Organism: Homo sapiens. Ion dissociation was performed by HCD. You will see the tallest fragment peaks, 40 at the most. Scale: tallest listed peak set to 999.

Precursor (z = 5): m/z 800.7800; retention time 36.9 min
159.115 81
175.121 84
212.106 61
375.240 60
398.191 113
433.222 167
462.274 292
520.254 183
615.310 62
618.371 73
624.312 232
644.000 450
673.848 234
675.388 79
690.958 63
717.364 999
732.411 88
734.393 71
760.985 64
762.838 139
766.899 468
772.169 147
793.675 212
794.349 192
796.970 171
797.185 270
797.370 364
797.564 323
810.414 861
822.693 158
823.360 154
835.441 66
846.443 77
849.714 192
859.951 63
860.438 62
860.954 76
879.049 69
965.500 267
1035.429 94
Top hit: TYRTLLEGEESRMSGEC[Carbamidomethyl]APNVSVSVSTSHTTISGGGSR (confidence 0.90)
Formula: C162H267N51O63S2 | Calculated mass: 3998.8698 Da | Precursor error: -1.5 ppm | Share of listed intensity explained: 58% | Bonds covered: 12 of 37 | Protein: Keratin, type II cytoskeletal 1 (KRT1, P04264) | Position in protein: 481-518 | Species: Homo sapiens | Residues the ladder does not order: T1-A18, P19-N20, S26-H29, T31-I32, G34-S37
Assignments: y1 = 175.12 | y5 = 433.22 | y6 = 520.25 | y8 = 734.39 | y9 = 835.44 | y13^2 = 624.31 | y14^2 = 673.85 | y15^2 = 717.36 | y16^2 = 766.90 | y17^2 = 810.41 | y18^2 = 859.95 | y20^2 = 965.50 | y20^3 = 644.00 | y13-18^2 = 615.31 | precursor-18^5 = 797.19 | internal PN = 212.11